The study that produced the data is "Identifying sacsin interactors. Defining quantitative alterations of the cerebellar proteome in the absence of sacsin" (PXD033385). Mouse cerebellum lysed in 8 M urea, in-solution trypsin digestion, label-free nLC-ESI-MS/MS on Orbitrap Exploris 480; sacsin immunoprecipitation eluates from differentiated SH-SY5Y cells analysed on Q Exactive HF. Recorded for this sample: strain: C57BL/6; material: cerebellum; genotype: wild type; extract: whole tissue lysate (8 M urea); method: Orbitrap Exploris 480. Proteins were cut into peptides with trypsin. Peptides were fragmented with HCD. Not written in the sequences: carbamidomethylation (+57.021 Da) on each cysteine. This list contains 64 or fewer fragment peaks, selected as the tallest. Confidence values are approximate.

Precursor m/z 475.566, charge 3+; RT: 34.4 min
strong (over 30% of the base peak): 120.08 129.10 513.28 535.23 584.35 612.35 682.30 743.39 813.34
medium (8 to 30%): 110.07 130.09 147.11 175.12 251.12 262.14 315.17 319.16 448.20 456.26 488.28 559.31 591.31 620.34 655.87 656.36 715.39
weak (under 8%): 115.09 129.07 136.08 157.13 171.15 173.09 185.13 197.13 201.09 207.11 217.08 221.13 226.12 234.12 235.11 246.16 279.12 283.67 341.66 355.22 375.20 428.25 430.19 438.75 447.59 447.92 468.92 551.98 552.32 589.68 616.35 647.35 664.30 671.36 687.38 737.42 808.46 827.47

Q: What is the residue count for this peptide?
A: Length: 13 residues.

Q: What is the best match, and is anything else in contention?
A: RAIDGVMFSEGDK (99%)

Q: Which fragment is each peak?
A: 147.11: y(1) +K, 262.14: y(2) +D, 319.16: y(3) +G, 448.20: y(4) +E, 535.23: y(5) +S, 682.30: y(6) +F, 813.34: y(7) +M, 456.26: b(4), 513.28: b(5) +G, 612.35: b(6) +V, 743.39: b(7) +M, 129.10: y(1)-18, 130.09: y(1)-17, 430.19: y(4)-18, 664.30: y(6)-18, 584.35: a(6), 715.39: a(7), 157.13: int. AI-28, 185.13: int. AI, 207.11: int. FS-28, 217.08: int. SE, 235.11: int. FS, 120.08: imm F